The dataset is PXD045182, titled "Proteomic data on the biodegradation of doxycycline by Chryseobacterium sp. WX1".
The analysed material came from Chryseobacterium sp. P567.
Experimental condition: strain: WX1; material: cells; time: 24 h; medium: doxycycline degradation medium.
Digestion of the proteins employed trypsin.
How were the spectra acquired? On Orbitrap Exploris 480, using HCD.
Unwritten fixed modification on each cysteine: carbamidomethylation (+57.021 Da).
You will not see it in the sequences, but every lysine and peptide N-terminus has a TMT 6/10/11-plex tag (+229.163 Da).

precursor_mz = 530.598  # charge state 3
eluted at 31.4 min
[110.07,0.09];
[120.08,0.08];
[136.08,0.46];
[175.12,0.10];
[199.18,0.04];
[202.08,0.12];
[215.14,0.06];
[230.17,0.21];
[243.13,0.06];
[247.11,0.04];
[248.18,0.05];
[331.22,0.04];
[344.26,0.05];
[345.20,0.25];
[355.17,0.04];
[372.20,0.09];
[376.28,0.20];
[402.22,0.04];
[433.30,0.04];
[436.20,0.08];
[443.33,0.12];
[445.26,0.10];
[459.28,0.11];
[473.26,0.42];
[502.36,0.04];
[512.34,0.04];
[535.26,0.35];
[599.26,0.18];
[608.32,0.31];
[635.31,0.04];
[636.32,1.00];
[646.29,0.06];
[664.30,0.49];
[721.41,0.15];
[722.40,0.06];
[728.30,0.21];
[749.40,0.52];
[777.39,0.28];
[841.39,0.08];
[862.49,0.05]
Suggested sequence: N(+0.98)GAYLLEYNM(+15.99)R, 0.99
Theoretical neutral mass: 1588.7758 Da
Matched intensity: 81%
Bonds covered: 9 of 10
Source protein: Phosphoribosylamine--glycine ligase (purD, A0A4U8VSZ9)
Location: 275-285
Observed mass: 1588.772 Da
Residues the ladder does not order: N9-M10
Labelled peaks:
y1	175.12
y3	436.20
y4	599.26
y5	728.30
y6	841.39
b1	345.20
b2	402.22
b3	473.26
b4	636.32
b5	749.40
b6	862.49
y3-CH4SO	372.20
y4-CH4SO	535.26
y5-CH4SO	664.30
y6-CH4SO	777.39
a3	445.26
a4	608.32
a5	721.41
internal LE-CO	215.14
internal LE	243.13
Imm-Y	136.08
whole tag	230.17